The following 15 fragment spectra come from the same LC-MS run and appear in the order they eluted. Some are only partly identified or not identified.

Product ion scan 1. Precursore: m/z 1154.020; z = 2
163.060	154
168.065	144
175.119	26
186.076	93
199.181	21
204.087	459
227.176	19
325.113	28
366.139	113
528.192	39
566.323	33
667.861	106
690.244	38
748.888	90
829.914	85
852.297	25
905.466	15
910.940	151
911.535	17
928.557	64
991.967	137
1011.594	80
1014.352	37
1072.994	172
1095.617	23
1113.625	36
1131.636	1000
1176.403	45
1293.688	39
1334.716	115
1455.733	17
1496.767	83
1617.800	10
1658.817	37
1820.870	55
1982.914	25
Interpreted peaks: 168.065 [HexNAc-2H2O]; 175.119 [y(1)]; 186.076 [HexNAc-H2O]; 199.181 [a(2)]; 204.087 [HexNAc]; 227.176 [b(2)]; 366.139 [HexHexNAc]; 528.192 [Hex2HexNAc]; 566.323 [Y1 2+]; 667.861 [Y2 2+]; 748.888 [Y3 2+]; 829.914 [Y4 2+]; 910.940 [Y5 2+]; 928.557 [Y0]; 1131.636 [Y1]; 1334.716 [Y2]; 1496.767 [Y3]; 1658.817 [Y4]; 1820.870 [Y5]
Likeliest peptide: IILN[Glycan:HexNAc2Hex6]QTAR - 90%
Calculated monoisotopic mass: 2306.0259 Da
Share of listed intensity explained: 75%
Observed mass: 2306.025 Da

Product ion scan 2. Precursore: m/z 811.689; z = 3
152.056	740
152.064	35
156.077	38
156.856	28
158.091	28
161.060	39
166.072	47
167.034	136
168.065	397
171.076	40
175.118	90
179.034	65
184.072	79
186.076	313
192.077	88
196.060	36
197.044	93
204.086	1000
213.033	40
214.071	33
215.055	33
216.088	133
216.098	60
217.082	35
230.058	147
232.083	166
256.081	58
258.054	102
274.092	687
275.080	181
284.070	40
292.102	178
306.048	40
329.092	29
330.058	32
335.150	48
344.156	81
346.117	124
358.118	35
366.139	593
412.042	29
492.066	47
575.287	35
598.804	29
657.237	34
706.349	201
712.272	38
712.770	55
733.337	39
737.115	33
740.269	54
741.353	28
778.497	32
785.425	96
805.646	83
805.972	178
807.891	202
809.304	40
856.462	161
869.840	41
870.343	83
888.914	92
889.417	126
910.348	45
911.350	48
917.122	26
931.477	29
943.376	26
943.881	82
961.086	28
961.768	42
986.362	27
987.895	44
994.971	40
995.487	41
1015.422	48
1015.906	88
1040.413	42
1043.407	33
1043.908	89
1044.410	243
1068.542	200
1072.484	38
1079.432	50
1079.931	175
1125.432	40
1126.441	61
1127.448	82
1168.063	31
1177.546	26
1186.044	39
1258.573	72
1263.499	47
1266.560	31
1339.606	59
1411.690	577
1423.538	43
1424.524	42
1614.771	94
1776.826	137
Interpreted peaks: 158.091 [y(1)-NH3]; 168.065 [HexNAc-2H2O]; 175.118 [y(1)]; 186.076 [HexNAc-H2O]; 204.086 [HexNAc]; 216.098 [b(2)]; 274.092 [NeuAc-H2O]; 292.102 [NeuAc]; 344.156 [b(3)]; 366.139 [HexHexNAc]; 575.287 [y(6)]; 598.804 [y(12) 2+]; 657.237 [HexHexNAcNeuAc]; 706.349 [Y0 2+]; 785.425 [y(8)]; 807.891 [Y1 2+]; 856.462 [y(9)]; 995.487 [b(10)]; 1068.542 [y(11)]; 1411.690 [Y0]; 1614.771 [Y1]
Likeliest peptide: SQQPDAPLGTGANR with O-linked sugar of composition HexNAc2Hex2NeuAc1 (+1021.360 Da) (unlocalised) - 90%
Observed mass: 2432.045 Da

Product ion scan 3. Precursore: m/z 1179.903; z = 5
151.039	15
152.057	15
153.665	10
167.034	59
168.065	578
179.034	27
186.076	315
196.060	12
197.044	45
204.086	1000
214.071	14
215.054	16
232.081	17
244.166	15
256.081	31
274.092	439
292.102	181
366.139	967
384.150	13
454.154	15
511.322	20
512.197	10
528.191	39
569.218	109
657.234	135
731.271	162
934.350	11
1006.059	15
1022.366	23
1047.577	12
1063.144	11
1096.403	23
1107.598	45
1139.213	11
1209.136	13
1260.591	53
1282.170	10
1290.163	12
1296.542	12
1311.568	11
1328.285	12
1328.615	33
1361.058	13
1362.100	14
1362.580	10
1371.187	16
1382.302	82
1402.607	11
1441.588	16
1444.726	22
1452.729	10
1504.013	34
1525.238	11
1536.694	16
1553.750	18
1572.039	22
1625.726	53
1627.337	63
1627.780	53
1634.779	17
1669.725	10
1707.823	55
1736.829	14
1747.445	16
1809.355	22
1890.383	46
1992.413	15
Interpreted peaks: none
Likeliest peptide: unassigned
Observed mass: 5894.479 Da

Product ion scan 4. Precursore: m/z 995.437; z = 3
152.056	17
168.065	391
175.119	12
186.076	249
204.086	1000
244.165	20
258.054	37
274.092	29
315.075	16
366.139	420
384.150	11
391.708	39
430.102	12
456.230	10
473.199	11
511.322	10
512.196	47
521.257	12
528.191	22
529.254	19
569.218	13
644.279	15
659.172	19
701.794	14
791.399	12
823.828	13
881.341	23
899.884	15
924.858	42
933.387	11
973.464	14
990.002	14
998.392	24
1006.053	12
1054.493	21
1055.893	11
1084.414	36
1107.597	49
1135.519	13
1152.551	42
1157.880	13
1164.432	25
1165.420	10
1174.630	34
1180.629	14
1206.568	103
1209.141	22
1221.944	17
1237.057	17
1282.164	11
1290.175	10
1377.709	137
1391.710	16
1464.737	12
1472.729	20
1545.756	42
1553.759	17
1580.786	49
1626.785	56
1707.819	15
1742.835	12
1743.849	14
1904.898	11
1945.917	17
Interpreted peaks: none
Likeliest peptide: none found
Observed mass: 2983.289 Da

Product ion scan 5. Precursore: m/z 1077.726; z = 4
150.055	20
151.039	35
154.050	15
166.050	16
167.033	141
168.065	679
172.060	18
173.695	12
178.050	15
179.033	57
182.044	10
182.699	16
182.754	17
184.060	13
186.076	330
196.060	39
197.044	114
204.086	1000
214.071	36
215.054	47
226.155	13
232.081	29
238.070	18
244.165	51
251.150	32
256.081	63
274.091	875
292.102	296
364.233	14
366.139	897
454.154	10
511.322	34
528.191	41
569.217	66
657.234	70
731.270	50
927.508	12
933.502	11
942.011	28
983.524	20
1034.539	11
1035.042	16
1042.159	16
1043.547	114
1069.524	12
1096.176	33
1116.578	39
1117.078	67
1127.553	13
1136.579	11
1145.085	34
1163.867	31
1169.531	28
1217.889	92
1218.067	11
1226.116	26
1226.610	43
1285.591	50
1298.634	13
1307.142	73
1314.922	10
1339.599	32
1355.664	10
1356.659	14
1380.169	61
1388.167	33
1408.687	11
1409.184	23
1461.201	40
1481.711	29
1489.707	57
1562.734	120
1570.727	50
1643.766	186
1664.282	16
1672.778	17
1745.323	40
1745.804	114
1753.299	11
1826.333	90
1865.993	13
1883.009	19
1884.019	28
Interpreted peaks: 168.065 [HexNAc-2H2O]; 186.076 [HexNAc-H2O]; 204.086 [HexNAc]; 226.155 [y(2)-H2O]; 244.165 [y(2)]; 251.150 [b(2)]; 274.091 [NeuAc-H2O]; 292.102 [NeuAc]; 364.233 [b(3)]; 366.139 [HexHexNAc]; 511.322 [y(5)]; 528.191 [Hex2HexNAc]; 657.234 [HexHexNAcNeuAc]; 927.508 [y(9)]; 942.011 [Y0 2+]; 1043.547 [Y1 2+]; 1116.578 [Y1+Fuc 2+]; 1117.078 [Y1+Fuc 2+ isotope]; 1145.085 [Y2 2+]; 1226.116 [Y3 2+]; 1226.610 [Y3 2+ isotope]; 1307.142 [Y4 2+]; 1355.664 [b(12)-NH3]; 1356.659 [b(12)-NH3 isotope]; 1388.167 [Y5 2+]; 1883.009 [Y0]; 1884.019 [Y0 isotope]
Likeliest peptide: LHINHNN[Glycan:HexNAc5Hex6Fuc1NeuAc1]LTESVGPLPK - 90%
Calculated monoisotopic mass: 4306.8732 Da
Share of listed intensity explained: 69%
Observed mass: 4306.875 Da

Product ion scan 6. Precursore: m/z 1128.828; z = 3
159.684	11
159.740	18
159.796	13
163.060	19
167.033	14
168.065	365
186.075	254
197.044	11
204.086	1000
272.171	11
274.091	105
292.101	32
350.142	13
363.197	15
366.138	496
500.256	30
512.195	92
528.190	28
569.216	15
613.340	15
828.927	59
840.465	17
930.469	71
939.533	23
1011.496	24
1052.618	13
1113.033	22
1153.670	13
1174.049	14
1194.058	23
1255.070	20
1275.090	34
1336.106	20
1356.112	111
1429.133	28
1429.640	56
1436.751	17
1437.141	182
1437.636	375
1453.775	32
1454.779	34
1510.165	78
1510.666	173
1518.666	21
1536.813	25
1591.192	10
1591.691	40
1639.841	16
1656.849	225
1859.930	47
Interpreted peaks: 168.065 [HexNAc-2H2O]; 186.075 [HexNAc-H2O]; 204.086 [HexNAc]; 363.197 [y(3)]; 366.138 [HexHexNAc]; 500.256 [y(4)]; 512.195 [HexHexNAcFuc]; 528.190 [Hex2HexNAc]; 613.340 [y(5)]; 828.927 [Y1 2+]; 840.465 [y(7)]; 930.469 [Y2 2+]; 939.533 [y(8)]; 1011.496 [Y3 2+]; 1052.618 [y(9)]; 1153.670 [y(10)]; 1453.775 [Y0]; 1454.779 [Y0 isotope]; 1656.849 [Y1]; 1859.930 [Y2]
Likeliest peptide: GNETIVNLIHSTR, glycosylated (about 1931 Da of glycan, composition uncertain) - 90%
Observed mass: 3383.462 Da

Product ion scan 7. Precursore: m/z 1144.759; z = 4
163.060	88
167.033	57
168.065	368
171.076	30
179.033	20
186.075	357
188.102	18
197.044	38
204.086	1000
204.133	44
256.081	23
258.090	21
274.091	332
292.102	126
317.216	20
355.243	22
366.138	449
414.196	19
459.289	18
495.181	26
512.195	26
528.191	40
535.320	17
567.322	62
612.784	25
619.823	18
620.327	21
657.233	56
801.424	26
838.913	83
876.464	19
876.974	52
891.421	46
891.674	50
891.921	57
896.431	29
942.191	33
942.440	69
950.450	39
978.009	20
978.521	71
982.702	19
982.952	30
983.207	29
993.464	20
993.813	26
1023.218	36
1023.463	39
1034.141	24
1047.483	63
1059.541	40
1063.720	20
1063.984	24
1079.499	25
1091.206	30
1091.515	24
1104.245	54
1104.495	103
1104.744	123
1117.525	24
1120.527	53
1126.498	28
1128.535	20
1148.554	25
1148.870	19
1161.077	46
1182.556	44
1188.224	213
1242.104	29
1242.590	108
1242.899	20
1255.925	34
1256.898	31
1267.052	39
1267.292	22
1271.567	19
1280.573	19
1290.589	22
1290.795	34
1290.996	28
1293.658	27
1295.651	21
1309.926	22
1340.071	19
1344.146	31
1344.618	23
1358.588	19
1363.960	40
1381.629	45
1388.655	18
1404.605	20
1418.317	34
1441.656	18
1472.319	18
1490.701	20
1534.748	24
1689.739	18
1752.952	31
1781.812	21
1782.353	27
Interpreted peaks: 168.065 [HexNAc-2H2O]; 186.075 [HexNAc-H2O]; 204.086 [HexNAc]; 204.133 [y(2)]; 317.216 [y(3)]; 355.243 [b(3)]; 366.138 [HexHexNAc]; 528.191 [Hex2HexNAc]; 535.320 [y(5)]; 567.322 [b(5)]; 619.823 [b(11) 2+]; 620.327 [b(11) 2+ isotope]; 801.424 [y(7)]; 838.913 [b(15) 2+]; 891.421 [Y1 4+]; 891.674 [Y1 4+ isotope]; 891.921 [Y1 4+ 2nd isotope]; 942.191 [Y2 4+]; 942.440 [Y2 4+ isotope]; 982.702 [Y3 4+]; 982.952 [Y3 4+ isotope]; 983.207 [Y3 4+ 2nd isotope]; 1023.218 [Y4 4+]; 1023.463 [Y4 4+ isotope]; 1063.720 [Y5 4+]; 1079.499 [y(9)]; 1120.527 [Y0 3+]; 1188.224 [Y1 3+]; 1255.925 [Y2 3+]; 1271.567 [b(22)-NH3 2+]; 1280.573 [y(22)-NH3 2+]; 1309.926 [Y3 3+]; 1344.618 [y(23)-H2O 2+]; 1363.960 [Y4 3+]; 1404.605 [b(24)-NH3 2+]; 1441.656 [y(12)]; 1781.812 [Y1 2+]
Likeliest peptide: VVRPDSELGERPPEDNQSFQYDHEAFLGK carrying about 1216 Da of N-glycan of unsettled composition - 90%
Observed mass: 4575.007 Da

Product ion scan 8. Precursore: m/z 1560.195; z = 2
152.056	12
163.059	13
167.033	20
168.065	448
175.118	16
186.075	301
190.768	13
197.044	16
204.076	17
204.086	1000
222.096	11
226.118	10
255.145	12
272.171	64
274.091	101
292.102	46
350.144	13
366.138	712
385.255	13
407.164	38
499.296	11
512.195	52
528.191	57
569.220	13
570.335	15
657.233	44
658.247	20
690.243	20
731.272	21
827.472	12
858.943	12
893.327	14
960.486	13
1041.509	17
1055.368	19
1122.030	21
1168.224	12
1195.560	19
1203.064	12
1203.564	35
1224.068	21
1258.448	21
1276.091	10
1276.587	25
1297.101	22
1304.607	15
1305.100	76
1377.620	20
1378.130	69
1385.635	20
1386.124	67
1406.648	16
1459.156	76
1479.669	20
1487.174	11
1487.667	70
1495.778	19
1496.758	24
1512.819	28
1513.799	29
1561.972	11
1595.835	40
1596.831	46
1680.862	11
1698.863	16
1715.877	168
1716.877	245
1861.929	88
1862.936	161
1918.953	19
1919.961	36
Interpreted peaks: 168.065 [HexNAc-2H2O]; 175.118 [y(1)]; 186.075 [HexNAc-H2O]; 204.086 [HexNAc]; 255.145 [y(2)-NH3]; 272.171 [y(2)]; 366.138 [HexHexNAc]; 385.255 [y(3)]; 499.296 [y(4)]; 512.195 [HexHexNAcFuc]; 528.191 [Hex2HexNAc]; 570.335 [y(5)]; 827.472 [y(8)]; 1122.030 [Y4 2+]; 1203.064 [Y5 2+]; 1715.877 [Y1]; 1716.877 [Y1 isotope]; 1861.929 [Y1+Fuc]; 1862.936 [Y1+Fuc isotope]; 1918.953 [Y2]; 1919.961 [Y2 isotope]
Likeliest peptide: ITDIENGSLANIPR carrying about 1607 Da of N-glycan of unsettled composition - 90%
Observed mass: 3118.375 Da

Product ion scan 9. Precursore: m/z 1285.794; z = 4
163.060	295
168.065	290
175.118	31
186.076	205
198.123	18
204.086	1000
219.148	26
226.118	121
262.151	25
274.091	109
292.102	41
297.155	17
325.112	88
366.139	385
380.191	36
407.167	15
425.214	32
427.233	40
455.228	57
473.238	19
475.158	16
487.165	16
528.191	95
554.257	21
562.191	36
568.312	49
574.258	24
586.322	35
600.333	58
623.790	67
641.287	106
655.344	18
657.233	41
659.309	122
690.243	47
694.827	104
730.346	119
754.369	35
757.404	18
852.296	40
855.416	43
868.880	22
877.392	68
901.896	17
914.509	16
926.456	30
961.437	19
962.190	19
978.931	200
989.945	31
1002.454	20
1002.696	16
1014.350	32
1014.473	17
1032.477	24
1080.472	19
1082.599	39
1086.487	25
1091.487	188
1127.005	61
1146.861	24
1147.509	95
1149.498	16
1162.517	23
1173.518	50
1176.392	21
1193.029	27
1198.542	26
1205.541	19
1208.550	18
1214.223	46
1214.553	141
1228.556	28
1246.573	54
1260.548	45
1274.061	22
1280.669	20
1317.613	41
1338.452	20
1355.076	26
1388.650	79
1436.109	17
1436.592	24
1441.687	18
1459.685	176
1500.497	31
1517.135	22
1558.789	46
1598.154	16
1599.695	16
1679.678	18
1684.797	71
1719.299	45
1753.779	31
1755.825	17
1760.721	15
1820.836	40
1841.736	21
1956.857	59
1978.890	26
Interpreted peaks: 168.065 [HexNAc-2H2O]; 175.118 [y(1)]; 186.076 [HexNAc-H2O]; 198.123 [int PQ-CO]; 204.086 [HexNAc]; 226.118 [int PQ]; 262.151 [y(2)]; 297.155 [int APQ]; 366.139 [HexHexNAc]; 380.191 [int PQPG]; 425.214 [y(3)]; 455.228 [b(4)-H2O]; 473.238 [b(4)]; 475.158 [int C[Carbamidomethyl]QAD]; 528.191 [Hex2HexNAc]; 554.257 [y(4)]; 568.312 [b(5)-H2O]; 586.322 [b(5)]; 641.287 [y(5)]; 655.344 [b(6)-H2O]; 754.369 [y(6)]; 855.416 [y(7)]; 868.880 [y(16)-NH3 2+]; 877.392 [y(16) 2+]; 926.456 [y(8)]; 961.437 [b(8)]; 989.945 [y(18) 2+]; 1014.473 [b(9)-H2O]; 1032.477 [b(9)]; 1086.487 [y(9)]; 1147.509 [b(10)]; 1173.518 [y(10)]; 1214.223 [Y1 3+]; 1214.553 [Y1 3+ isotope]; 1228.556 [b(11)-H2O]; 1246.573 [b(11)]; 1260.548 [y(11)]; 1317.613 [b(12)]; 1388.650 [b(13)]; 1441.687 [b(14)-H2O]; 1459.685 [b(14)]; 1599.695 [y(14)]; 1684.797 [b(16)]; 1719.299 [Y0 2+]; 1753.779 [y(16)]; 1978.890 [y(18)]
Likeliest peptide: EPFVLSC[Carbamidomethyl]QADVAAAPQPGPQNSSC[Carbamidomethyl]ATLSEYSR, glycosylated (about 1703 Da of glycan, composition uncertain) - 90%
Observed mass: 5139.147 Da

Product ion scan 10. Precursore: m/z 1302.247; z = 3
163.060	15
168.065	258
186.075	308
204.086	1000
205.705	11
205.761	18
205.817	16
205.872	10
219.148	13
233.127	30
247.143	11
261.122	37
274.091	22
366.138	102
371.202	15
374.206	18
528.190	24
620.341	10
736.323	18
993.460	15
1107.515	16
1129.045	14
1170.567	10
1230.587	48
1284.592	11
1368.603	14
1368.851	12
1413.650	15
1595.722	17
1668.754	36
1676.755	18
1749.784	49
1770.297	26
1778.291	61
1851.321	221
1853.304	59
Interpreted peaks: 168.065 [HexNAc-2H2O]; 186.075 [HexNAc-H2O]; 204.086 [HexNAc]; 219.148 [a(2)]; 233.127 [int PY-CO]; 247.143 [b(2)]; 261.122 [int PY]; 366.138 [HexHexNAc]; 371.202 [y(3)]; 374.206 [int PYI]; 528.190 [Hex2HexNAc]; 620.341 [b(5)]; 736.323 [y(6)]; 993.460 [y(9)]; 1129.045 [Y0 2+]; 1230.587 [Y1 2+]
Likeliest peptide: VFPYISVMVNN[Glycan:HexNAc5Hex3Fuc1]GSLSYDHSK - 90%
Calculated monoisotopic mass: 3903.7018 Da
Share of listed intensity explained: 75%
Observed mass: 3903.719 Da

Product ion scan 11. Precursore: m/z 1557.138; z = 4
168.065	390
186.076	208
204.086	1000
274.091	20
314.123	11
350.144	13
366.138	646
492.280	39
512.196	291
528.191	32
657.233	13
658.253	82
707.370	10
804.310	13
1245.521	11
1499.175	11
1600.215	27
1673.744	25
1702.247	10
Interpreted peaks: none
Likeliest peptide: unknown
Observed mass: 6224.523 Da

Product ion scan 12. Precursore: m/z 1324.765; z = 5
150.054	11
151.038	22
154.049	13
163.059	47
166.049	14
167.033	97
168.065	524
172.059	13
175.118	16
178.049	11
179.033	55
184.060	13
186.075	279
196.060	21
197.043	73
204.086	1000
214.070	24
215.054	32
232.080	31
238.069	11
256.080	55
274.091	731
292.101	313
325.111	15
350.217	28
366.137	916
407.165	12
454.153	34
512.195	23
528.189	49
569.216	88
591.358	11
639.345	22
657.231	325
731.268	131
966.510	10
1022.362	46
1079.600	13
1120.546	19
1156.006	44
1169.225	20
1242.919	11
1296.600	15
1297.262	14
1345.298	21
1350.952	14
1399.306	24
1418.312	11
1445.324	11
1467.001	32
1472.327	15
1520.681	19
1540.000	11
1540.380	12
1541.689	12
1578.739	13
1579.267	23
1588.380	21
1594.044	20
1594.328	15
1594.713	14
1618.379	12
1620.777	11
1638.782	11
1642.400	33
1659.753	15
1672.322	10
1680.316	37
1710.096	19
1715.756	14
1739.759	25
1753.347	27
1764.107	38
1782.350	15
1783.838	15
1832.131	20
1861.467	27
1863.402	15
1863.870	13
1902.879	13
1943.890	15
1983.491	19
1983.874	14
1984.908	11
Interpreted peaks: 168.065 [HexNAc-2H2O]; 175.118 [y(1)]; 186.075 [HexNAc-H2O]; 204.086 [HexNAc]; 274.091 [NeuAc-H2O]; 292.101 [NeuAc]; 350.217 [b(3)]; 366.137 [HexHexNAc]; 512.195 [HexHexNAcFuc]; 528.189 [Hex2HexNAc]; 591.358 [b(5)]; 639.345 [y(5)]; 657.231 [HexHexNAcNeuAc]; 966.510 [b(8)]; 1079.600 [b(9)]; 1120.546 [Y1 3+]; 1169.225 [Y1+Fuc 3+]; 1680.316 [Y1 2+]; 1753.347 [Y1+Fuc 2+]; 1943.890 [Y4 2+]
Likeliest peptide: VIHLQFNNIASITDDTFC[Carbamidomethyl]KANDTSYIR plus an N-glycan near 3463 Da; its composition is open - 90%
Observed mass: 6618.789 Da

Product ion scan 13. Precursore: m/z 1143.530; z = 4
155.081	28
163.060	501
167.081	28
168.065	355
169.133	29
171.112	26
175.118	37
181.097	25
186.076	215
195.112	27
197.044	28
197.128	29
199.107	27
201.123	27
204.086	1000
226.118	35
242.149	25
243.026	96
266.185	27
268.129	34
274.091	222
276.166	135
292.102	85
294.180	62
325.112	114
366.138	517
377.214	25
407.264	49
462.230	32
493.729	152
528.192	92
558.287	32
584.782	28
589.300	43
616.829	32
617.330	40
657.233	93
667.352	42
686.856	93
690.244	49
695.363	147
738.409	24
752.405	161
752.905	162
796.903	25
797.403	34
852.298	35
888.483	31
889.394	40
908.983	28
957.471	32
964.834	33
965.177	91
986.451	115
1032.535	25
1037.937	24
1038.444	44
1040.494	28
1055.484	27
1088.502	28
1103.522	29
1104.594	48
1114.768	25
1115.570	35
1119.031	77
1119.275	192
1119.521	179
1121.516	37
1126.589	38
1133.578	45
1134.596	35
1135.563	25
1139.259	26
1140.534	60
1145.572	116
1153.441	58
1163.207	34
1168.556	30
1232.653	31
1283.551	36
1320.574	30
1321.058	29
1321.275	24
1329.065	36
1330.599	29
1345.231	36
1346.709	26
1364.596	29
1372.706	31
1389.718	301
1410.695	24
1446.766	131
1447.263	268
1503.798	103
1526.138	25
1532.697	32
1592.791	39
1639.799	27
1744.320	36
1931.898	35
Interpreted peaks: 168.065 [HexNAc-2H2O]; 169.133 [a(2)]; 171.112 [int GI]; 175.118 [y(1)]; 181.097 [int PT-H2O]; 186.076 [HexNAc-H2O]; 197.128 [b(2)]; 199.107 [int PT]; 201.123 [int SL]; 204.086 [HexNAc]; 274.091 [NeuAc-H2O]; 276.166 [y(2)]; 292.102 [NeuAc]; 366.138 [HexHexNAc]; 377.214 [y(3)]; 528.192 [Hex2HexNAc]; 589.300 [b(6)]; 657.233 [HexHexNAcNeuAc]; 888.483 [b(9)]; 964.834 [Y1 3+]; 965.177 [Y1 3+ isotope]; 1032.535 [Y2 3+]; 1115.570 [b(12)-H2O]; 1133.578 [b(12)]; 1232.653 [b(13)]; 1345.231 [Y0 2+]; 1372.706 [b(15)-H2O]; 1446.766 [Y1 2+]; 1447.263 [Y1 2+ isotope]; 1503.798 [b(16)]
Likeliest peptide: VPTSGFVSLTSGVTGIPTSPVTNLTTR carrying about 1882 Da of N-glycan of unsettled composition - 90%
Observed mass: 4570.091 Da

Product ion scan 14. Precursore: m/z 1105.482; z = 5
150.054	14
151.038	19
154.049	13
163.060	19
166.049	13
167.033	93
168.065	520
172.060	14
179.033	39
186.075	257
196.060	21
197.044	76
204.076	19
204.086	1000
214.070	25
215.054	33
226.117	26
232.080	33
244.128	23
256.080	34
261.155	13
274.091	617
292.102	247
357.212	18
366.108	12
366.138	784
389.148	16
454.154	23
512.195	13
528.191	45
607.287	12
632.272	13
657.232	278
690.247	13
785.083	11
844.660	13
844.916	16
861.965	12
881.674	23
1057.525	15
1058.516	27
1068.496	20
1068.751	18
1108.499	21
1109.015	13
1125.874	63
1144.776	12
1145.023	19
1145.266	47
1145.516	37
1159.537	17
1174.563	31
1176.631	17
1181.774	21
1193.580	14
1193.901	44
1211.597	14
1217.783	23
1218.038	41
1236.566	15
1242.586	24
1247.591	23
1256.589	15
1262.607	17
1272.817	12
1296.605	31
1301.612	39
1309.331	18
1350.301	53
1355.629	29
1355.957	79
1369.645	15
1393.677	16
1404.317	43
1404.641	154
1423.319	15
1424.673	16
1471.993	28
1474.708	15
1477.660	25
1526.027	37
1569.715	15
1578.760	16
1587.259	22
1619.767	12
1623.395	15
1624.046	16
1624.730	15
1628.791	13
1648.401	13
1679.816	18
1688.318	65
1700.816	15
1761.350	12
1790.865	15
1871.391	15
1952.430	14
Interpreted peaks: 168.065 [HexNAc-2H2O]; 186.075 [HexNAc-H2O]; 204.086 [HexNAc]; 226.117 [b(2)-H2O]; 244.128 [b(2)]; 261.155 [y(2)]; 274.091 [NeuAc-H2O]; 292.102 [NeuAc]; 357.212 [b(3)]; 366.138 [HexHexNAc]; 389.148 [int IC[Carbamidomethyl]D]; 512.195 [HexHexNAcFuc]; 528.191 [Hex2HexNAc]; 607.287 [y(5)]; 632.272 [b(5)]; 657.232 [HexHexNAcNeuAc]; 844.660 [Y1 4+]; 844.916 [Y1 4+ isotope]; 1057.525 [b(18) 2+]; 1125.874 [Y1 3+]; 1174.563 [Y1+Fuc 3+]; 1193.580 [Y2 3+]; 1247.591 [Y3 3+]; 1262.607 [y(22)-NH3 2+]; 1301.612 [Y4 3+]; 1355.629 [Y5 3+]; 1355.957 [Y5 3+ isotope]; 1393.677 [b(12)]; 1424.673 [y(12)]; 1688.318 [Y1 2+]; 1761.350 [Y1+Fuc 2+]
Likeliest peptide: DKIC[Carbamidomethyl]DLLVANNHFAHFFAPQN[Glycan:HexNAc4Hex5Fuc1NeuAc2]LTNMNK - 90%
Calculated monoisotopic mass: 5522.3686 Da
Share of listed intensity explained: 72%
Observed mass: 5522.374 Da

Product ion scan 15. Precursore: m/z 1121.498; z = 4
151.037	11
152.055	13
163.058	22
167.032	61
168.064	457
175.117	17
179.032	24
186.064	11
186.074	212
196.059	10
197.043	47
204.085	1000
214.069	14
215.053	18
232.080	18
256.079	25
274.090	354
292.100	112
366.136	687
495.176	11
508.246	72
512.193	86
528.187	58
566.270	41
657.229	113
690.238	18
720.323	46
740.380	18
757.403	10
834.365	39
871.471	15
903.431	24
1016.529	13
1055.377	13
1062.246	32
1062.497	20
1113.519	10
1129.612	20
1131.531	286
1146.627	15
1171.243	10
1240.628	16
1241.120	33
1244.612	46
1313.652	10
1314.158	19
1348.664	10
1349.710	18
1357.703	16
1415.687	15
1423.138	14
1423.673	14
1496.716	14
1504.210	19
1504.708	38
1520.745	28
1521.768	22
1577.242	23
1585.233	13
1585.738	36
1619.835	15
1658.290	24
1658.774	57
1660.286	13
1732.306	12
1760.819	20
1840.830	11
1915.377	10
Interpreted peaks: 168.064 [HexNAc-2H2O]; 175.117 [y(1)]; 186.074 [HexNAc-H2O]; 204.085 [HexNAc]; 274.090 [NeuAc-H2O]; 292.100 [NeuAc]; 366.136 [HexHexNAc]; 508.246 [y(4)]; 512.193 [HexHexNAcFuc]; 528.187 [Hex2HexNAc]; 566.270 [y(10) 2+]; 657.229 [HexHexNAcNeuAc]; 720.323 [y(6)]; 740.380 [b(7)-NH3]; 757.403 [b(7)]; 834.365 [y(7)]; 903.431 [b(8)-NH3]; 1016.529 [b(9)-NH3]; 1113.519 [y(10)-H2O]; 1129.612 [b(10)-NH3]; 1131.531 [y(10)]; 1146.627 [b(10)]; 1240.628 [Y1 2+]; 1241.120 [Y1 2+ isotope]; 1244.612 [y(11)]; 1313.652 [Y1+Fuc 2+]; 1314.158 [Y1+Fuc 2+ isotope]; 1357.703 [y(12)]; 1504.210 [Y4 2+]; 1504.708 [Y4 2+ isotope]; 1520.745 [y(13)]; 1585.233 [Y5 2+]; 1585.738 [Y5 2+ isotope]; 1619.835 [y(14)]
Likeliest peptide: LLNTTDVYLLPSLNPDGFER, glycosylated (about 2206 Da of glycan, composition uncertain) - 90%
Observed mass: 4481.963 Da

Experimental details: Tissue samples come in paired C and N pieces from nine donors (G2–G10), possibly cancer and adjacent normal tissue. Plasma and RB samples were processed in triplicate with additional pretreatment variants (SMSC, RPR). Proteolysis was carried out with trypsin. Precursors were fragmented using HCD.